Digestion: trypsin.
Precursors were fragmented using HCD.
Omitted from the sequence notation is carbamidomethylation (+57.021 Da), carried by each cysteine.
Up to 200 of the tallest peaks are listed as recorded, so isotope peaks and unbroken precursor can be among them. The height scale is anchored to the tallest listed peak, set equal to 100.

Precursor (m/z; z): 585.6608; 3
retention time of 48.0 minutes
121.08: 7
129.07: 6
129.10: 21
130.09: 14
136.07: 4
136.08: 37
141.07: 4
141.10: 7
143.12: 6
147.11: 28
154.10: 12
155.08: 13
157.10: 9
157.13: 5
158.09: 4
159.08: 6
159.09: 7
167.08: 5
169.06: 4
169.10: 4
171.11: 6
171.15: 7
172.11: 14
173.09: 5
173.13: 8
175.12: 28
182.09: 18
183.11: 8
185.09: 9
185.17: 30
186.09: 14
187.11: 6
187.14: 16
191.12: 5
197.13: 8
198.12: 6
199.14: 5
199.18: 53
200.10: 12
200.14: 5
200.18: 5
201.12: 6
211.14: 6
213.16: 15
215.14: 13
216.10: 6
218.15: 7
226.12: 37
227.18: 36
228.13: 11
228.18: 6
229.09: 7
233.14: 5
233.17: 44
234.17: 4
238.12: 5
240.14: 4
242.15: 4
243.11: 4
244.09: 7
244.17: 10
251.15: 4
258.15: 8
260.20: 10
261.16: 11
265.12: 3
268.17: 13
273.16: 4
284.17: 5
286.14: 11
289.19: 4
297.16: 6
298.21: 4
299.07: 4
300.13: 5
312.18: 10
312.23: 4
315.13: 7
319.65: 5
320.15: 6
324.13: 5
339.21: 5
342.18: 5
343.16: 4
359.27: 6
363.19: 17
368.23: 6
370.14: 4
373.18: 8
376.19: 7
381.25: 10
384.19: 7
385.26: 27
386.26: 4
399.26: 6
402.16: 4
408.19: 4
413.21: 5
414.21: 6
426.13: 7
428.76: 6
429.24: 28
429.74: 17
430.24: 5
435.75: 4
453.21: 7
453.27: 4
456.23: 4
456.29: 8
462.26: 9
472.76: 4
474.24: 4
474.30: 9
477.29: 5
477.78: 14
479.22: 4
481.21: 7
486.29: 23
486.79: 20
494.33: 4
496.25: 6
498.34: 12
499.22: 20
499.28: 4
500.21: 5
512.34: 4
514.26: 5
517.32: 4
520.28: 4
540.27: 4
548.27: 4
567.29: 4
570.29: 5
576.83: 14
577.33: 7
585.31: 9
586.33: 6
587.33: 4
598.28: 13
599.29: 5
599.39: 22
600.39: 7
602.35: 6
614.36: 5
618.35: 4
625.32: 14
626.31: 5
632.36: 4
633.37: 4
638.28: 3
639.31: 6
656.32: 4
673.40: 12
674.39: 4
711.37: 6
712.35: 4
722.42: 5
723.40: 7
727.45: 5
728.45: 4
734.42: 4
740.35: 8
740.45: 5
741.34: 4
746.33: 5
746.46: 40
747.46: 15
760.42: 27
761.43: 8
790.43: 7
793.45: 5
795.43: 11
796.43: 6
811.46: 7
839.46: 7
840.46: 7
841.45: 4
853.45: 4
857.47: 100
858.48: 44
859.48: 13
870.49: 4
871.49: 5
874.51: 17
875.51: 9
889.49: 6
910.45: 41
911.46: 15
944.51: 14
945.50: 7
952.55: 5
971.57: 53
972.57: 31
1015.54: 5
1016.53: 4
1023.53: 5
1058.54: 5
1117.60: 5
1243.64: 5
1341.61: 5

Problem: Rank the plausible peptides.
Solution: LLATLGGNASPSAQDVLK (confidence 99%)

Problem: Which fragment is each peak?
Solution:
* 129.10 = y1-H2O
* 130.09 = y1-NH3
* 147.11 = y1
* 199.18 = a2
* 200.18 = a2 isotope
* 227.18 = b2
* 228.13 = int LGG
* 228.18 = b2 isotope
* 229.09 = int GGN
* 243.11 = int GNA
* 260.20 = y2
* 298.21 = b3
* 300.13 = int GGNA
* 315.13 = int AQD
* 342.18 = int LGGN
* 343.16 = int QDV
* 359.27 = y3
* 381.25 = b4-H2O
* 384.19 = int PSAQ
* 399.26 = b4
* 402.16 = int SAQD
* 429.24 = y8++
* 429.74 = y8++ isotope
* 430.24 = y8++ 2nd isotope
* 472.76 = y9++
* 474.30 = y4
* 494.33 = b5-H2O
* 499.22 = int PSAQD
* 499.28 = y10-H2O++
* 512.34 = b5
* 598.28 = int PSAQDV
* 599.29 = int PSAQDV isotope
* 602.35 = y5
* 673.40 = y6
* 722.42 = b8-H2O
* 723.40 = b8-NH3
* 760.42 = y7
* 761.43 = y7 isotope
* 793.45 = b9-H2O
* 811.46 = b9
* 839.46 = y8-H2O
* 857.47 = y8
* 858.48 = y8 isotope
* 859.48 = y8 2nd isotope
* 944.51 = y9
* 1015.54 = y10
* 1243.64 = y13

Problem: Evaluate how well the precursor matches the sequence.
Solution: Compared with the calculated m/z (585.6597), the error amounts to +1.8 ppm.

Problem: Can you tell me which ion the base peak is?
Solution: The peak at m/z 857.47 is assigned to y8, which represents the last 8 residues (PSAQDVLK), charge 1+.

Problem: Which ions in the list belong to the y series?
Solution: y1, y2, y3, y4, y5, y6, y7, y8, y9, y10 and y13.

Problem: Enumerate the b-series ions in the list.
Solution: b2, b3, b4, b5 and b9.